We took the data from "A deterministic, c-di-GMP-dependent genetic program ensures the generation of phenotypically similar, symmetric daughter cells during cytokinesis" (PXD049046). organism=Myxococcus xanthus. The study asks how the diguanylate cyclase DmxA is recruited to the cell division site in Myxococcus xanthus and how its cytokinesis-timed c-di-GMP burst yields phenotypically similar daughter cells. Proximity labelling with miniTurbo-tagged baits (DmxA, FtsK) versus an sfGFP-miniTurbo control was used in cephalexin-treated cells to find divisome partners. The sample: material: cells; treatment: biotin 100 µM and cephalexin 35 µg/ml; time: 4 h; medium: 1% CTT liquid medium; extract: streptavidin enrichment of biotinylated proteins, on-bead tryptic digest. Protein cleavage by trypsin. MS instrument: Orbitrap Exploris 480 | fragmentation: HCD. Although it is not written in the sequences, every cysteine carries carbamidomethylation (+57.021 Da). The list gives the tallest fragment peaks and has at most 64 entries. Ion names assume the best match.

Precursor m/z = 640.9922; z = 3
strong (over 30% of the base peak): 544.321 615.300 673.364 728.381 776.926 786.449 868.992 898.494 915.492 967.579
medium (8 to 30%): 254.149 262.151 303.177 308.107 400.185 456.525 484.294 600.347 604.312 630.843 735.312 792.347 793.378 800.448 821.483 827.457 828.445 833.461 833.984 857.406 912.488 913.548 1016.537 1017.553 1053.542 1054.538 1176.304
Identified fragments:
673.364	y(6)
544.321	y(5)
786.449	y(7)
915.492	y(8)
308.107	b(2)
792.347	b(6)
1016.537	y(9)
303.177	y(2)
Hits:
1. FCQLWGITELEGAIQR | 0.99
Modified residues: only the fixed ones
Error: -0.8 ppm
Explained intensity: 36%
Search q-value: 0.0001
Protein match: histidine kinase (MXAN_0095, Q1DG45)
Position in protein: 153-168
Taxon: Myxococcus xanthus
Observed mass: 1919.955 Da
Order not shown by the fragments: F1-C2, Q3-G6, G12-I14, Q15-R16
Apparently also in the isolation window: KEDLEIVAINDLDKPAALAHLFK, 4+, precursor 641.61. Ions: b(5) 615.300, b(6) 728.381, b(7) 827.457, b(8) 898.494, y(9) 967.579